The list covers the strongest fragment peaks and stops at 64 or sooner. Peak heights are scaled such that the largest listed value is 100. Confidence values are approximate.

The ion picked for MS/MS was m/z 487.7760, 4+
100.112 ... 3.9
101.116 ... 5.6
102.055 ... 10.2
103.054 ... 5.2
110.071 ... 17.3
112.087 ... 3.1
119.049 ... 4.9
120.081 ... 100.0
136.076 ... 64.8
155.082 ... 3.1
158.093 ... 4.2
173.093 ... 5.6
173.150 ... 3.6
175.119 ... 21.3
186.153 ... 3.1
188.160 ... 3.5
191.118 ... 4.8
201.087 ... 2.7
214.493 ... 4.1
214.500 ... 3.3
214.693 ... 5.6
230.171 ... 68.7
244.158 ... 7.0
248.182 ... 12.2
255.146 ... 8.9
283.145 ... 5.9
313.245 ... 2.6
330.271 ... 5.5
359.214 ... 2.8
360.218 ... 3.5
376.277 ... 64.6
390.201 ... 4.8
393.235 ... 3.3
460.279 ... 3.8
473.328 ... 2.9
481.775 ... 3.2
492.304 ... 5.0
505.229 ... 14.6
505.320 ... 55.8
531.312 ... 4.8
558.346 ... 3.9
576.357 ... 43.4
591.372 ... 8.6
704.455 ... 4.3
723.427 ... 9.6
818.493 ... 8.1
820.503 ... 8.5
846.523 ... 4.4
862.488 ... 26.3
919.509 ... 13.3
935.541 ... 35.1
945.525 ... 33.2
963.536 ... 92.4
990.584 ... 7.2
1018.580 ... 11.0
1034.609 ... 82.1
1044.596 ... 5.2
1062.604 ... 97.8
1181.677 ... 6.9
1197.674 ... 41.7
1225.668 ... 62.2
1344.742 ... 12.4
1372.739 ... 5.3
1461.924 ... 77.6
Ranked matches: {"[TMT6plex]-C[Carbamidomethyl]DK[TMT6plex]TVYFAEK[TMT6plex]": 0.99}
Modified residues: a TMT 6/10/11-plex tag on the N-terminus, carbamidomethylation on C1, a TMT 6/10/11-plex tag on K3 and a TMT 6/10/11-plex tag on K10 | Elemental formula: C80[13C]12H145N16[15N]3O24S | Cleavages seen: 9 of 9 | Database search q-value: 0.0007 | Protein match: Cysteine-rich protein 2 (CRIP2, P52943)
Fragment ions:
- y1, 376.277
- y2, 505.320
- y3, 576.357
- y4, 723.427
- b1, 390.201
- b2, 505.229
- b3, 862.488
- b4, 963.536
- b5, 1062.604
- b6, 1225.668
- b7, 1372.739
- y2-H2O²⁺, 244.158
- y3-H2O, 558.346
- b4-H2O, 945.525
- b5-H2O, 1044.596
- a4, 935.541
- a5, 1034.609
- a6, 1197.674
- a7, 1344.742
- AE-CO internal, 173.093
- AE internal, 201.087
- imm(E), 102.055
- imm(F), 120.081
- imm(Y), 136.076
- tag ion, 230.171

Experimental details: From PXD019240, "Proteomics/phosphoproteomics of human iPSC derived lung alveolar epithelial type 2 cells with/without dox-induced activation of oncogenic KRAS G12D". Species: Homo sapiens. Sample details: strain: iPSC line with NKX2-1 GFP and SFTPC tdTomato reporters; material: iPSC-derived alveolar epithelial type 2 cells; genotype: doxycycline-inducible KRAS G12D in AAVS1; extract: whole proteome; tmt mix: doxycycline vs vehicle. Cleaved with trypsin. Recorded on Q Exactive HF-X. The software merged each recognised isotope cluster into one peak at charge 1.